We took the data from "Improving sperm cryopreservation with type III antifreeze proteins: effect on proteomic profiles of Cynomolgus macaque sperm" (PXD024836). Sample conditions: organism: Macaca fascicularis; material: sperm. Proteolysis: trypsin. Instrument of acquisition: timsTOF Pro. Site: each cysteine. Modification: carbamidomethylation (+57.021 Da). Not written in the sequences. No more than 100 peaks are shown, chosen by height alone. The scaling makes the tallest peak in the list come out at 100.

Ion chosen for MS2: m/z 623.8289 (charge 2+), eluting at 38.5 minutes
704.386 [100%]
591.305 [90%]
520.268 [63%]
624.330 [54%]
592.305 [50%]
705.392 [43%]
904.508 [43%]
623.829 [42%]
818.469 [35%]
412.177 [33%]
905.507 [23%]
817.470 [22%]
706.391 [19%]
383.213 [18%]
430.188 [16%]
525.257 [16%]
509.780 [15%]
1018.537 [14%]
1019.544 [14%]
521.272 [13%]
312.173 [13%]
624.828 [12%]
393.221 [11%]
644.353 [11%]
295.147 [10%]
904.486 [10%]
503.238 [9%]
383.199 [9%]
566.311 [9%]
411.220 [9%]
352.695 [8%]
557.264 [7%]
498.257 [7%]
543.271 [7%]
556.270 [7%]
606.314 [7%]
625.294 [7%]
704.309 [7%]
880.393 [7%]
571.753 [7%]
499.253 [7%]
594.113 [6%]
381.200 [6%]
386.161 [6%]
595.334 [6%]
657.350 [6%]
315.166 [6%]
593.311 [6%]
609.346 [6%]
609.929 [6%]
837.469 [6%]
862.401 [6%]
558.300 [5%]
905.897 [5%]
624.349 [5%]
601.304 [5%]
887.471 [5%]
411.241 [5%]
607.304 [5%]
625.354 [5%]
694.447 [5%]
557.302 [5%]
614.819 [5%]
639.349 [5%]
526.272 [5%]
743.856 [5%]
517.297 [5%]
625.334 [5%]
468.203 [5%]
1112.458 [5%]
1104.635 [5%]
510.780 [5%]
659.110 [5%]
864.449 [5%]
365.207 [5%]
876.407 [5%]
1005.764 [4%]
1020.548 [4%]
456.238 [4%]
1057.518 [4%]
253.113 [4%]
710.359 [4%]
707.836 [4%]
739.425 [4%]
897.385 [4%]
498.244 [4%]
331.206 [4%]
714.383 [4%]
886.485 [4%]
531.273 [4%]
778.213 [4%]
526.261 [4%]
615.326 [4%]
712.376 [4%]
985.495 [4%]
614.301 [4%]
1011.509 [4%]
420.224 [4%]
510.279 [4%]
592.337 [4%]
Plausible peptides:
- DLNSLIAHAHR [0.99]
Chemical formula: C53H87N19O16 | Calculated monoisotopic mass: 1245.6578 Da | Intensity explained: 70% | Bonds covered: 9 of 10 | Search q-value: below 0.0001 | Measured neutral mass: 1245.643 Da | Specificity: one end was not made by the enzyme
Fragment annotation: y2-NH3+ 295.147 | y2+ 312.173 | a3+ 315.166 | y6++ 352.695 | y3+ 383.213 | internal IAHA 393.221 | b4-H2O+ 412.177 | b4+ 430.188 | y4-NH3+ 503.238 | y9++ 509.780 | y9++ isotope 510.279 | y9++ 2nd isotope 510.780 | y4+ 520.268 | y4+ isotope 521.272 | b5-H2O+ 525.257 | b5-H2O+ isotope 526.261 | b5+ 543.271 | y10-H2O++ 557.302 | y10++ 566.311 | y5+ 591.305 | y5+ isotope 592.305 | y5+ 2nd isotope 593.311 | prec-H2O++ 614.819 | prec-H2O++ isotope 615.326 | prec++ 623.829 | prec++ isotope 624.330 | prec++ 2nd isotope 624.828 | prec++ 3rd isotope 625.334 | y6+ 704.386 | y6+ isotope 705.392 | y6+ 2nd isotope 706.391 | b7-NH3+ 710.359 | y7+ 817.470 | b8+ 864.449 | y8-H2O+ 886.485 | y8-NH3+ 887.471 | y8+ 904.508 | y8+ isotope 905.507 | y9+ 1018.537 | y9+ isotope 1019.544 | y9+ 2nd isotope 1020.548